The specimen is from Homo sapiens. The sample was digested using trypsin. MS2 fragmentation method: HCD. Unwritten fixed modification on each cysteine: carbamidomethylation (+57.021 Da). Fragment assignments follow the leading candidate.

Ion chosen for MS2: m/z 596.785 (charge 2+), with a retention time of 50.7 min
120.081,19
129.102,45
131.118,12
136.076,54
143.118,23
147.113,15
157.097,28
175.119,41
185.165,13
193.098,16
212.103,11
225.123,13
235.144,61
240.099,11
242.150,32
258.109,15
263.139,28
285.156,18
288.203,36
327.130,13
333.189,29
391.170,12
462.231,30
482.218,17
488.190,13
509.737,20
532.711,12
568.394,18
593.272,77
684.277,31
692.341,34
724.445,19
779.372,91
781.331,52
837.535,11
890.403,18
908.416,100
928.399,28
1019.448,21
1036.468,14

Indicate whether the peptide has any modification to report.
Yes, this peptide has carbamylation on the N-terminus.

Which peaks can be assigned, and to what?
y1 +R (175.119); y3 +AS (333.189); y4 +E (462.231); y5 +M (593.272); y6 +V (692.341); y7 +S (779.372); y8 +E (908.416); y9 +Q (1036.468); b1 +[+43.0058]-L (157.097); b2 +Q (285.156); y8-H2O (890.403); y9-NH3 (1019.448); y9-H2O++ (509.737); a1 (129.102); internal-QE-H2O (240.099); internal-QE (258.109)

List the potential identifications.
[+43.0058]-LQESVMEASR
Match probability: 99%

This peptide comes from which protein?
Double-strand-break repair protein rad21 homolog (RAD21, O60216), residues 451 to 460.

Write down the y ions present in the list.
y1, y3, y4, y5, y6, y7, y8 and y9.